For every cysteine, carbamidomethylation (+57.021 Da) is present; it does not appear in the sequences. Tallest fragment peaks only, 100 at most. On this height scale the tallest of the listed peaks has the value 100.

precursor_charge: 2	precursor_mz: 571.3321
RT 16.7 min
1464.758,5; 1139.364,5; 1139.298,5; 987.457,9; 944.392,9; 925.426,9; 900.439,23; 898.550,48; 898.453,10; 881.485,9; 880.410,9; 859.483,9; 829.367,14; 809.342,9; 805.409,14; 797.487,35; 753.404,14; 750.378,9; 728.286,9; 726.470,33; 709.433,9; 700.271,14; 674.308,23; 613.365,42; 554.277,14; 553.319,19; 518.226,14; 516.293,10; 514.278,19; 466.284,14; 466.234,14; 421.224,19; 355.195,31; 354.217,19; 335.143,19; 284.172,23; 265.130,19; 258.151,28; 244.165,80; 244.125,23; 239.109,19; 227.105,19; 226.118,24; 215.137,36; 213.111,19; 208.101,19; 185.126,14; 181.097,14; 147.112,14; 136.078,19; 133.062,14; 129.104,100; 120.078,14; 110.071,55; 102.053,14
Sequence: DKTALLQQPK 99%
PTMs: none; Chemical formula: C50H88N14O16; Calculated mass: 1140.6503 Da; Mass error: -0.5 ppm; Bonds covered: 4 of 9; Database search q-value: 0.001; Protein match: Peptidylglycine alpha-amidating monooxygenase (PAM, G1SFR5); Residues: 370-379; Observed mass: 1140.650 Da
Assignments:
| m/z | ion |
|---|---|
| 147.11 | y1 |
| 226.12 | b2-H2O |
| 227.11 | b2-NH3 |
| 244.17 | y2 |
| 355.20 | y3-NH3 |
| 613.37 | y5 |
| 753.40 | b7-NH3 |
| 797.49 | y7 |

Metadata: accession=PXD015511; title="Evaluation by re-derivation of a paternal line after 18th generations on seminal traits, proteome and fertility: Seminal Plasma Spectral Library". Species sampled: Oryctolagus cuniculus. The study asks whether 18 generations of selection for daily weight gain in a paternal rabbit line changed semen traits, the seminal plasma and sperm proteome, and fertility, by comparing two groups re-derived from vitrified embryos. These runs form a spectral library: a pool of seminal plasma from both groups, split into gel slices and run in data-dependent mode to support later SWATH quantification. The sample: strain: paternal line R; material: seminal plasma; extract: 1D SDS-PAGE gel slices, in-gel trypsin digest. The protein sample was treated with trypsin for digestion. Instrument = TripleTOF 5600.